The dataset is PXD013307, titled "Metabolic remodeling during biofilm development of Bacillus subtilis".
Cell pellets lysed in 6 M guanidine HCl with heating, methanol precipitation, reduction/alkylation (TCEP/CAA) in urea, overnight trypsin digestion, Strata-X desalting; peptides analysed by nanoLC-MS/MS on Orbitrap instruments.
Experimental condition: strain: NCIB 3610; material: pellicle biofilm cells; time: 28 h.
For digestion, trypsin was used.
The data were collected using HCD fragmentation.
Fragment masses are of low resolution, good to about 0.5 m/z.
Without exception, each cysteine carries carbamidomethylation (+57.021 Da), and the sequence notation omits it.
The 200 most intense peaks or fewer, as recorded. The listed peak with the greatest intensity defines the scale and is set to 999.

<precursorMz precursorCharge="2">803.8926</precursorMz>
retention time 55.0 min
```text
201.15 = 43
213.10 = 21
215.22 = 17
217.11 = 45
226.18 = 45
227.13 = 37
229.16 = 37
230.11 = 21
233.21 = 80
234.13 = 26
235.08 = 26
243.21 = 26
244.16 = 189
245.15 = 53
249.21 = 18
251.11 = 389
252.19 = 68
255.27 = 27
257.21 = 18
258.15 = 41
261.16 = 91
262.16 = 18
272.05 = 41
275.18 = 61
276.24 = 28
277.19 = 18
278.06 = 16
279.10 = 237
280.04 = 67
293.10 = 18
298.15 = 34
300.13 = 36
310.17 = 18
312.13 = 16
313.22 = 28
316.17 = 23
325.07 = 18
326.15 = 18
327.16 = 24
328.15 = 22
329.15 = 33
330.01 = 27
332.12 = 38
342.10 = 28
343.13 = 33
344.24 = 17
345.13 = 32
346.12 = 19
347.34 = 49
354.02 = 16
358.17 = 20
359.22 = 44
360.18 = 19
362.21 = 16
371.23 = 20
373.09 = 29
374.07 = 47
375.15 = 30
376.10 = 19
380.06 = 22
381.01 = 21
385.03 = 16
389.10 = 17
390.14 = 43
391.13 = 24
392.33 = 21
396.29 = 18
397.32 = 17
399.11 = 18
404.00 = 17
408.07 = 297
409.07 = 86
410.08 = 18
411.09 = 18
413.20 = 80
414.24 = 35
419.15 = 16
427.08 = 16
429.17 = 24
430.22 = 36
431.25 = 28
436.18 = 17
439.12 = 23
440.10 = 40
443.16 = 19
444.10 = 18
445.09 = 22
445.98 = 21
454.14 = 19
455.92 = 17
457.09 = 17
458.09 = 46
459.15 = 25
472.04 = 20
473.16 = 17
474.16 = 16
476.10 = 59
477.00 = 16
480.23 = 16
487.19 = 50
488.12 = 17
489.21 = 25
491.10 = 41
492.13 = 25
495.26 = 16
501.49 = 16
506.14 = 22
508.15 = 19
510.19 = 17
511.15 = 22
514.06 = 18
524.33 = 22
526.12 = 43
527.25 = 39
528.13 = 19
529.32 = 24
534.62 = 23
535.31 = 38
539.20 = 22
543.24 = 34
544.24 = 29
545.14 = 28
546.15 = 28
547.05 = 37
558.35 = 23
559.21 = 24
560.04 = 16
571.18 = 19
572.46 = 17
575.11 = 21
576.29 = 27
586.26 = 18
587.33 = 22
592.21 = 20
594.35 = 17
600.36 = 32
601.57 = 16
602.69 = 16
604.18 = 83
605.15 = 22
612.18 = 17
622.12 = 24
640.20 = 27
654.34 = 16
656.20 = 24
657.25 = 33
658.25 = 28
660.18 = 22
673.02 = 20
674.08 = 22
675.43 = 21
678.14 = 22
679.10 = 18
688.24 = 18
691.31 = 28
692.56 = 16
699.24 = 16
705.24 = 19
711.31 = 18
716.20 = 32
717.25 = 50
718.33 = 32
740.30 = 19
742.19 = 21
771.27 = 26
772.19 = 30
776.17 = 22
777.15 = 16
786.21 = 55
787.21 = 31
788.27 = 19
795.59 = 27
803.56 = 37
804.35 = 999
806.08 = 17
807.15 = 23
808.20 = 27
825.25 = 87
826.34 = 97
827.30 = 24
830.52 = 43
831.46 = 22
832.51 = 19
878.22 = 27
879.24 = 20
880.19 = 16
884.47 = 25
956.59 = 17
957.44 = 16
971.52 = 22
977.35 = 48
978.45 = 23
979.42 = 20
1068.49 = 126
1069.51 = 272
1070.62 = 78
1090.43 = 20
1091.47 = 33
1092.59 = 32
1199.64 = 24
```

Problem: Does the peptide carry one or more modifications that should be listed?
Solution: Negative.

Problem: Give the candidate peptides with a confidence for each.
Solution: DYEMPSLDLLADPK
Conf.: fairly confident

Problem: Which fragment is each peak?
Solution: 244.16 y2, 359.22 y3, 430.22 y4, 543.24 y5, 884.47 y8, 971.52 y9, 1068.49 y10, 1199.64 y11, 600.36 y11++, 279.10 b2, 408.07 b3, 539.20 b4, 226.18 y2-H2O, 413.20 y4-NH3, 261.16 b2-H2O, 390.14 b3-H2O, 705.24 b6-H2O, 251.11 a2, 409.07 b3 13C

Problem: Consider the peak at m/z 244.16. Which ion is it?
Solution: The peak at m/z 244.16 is y2: the last 2 residues (PK), charge 1+.

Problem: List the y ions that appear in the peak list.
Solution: y2, y3, y4, y5, y8, y9, y10 and y11.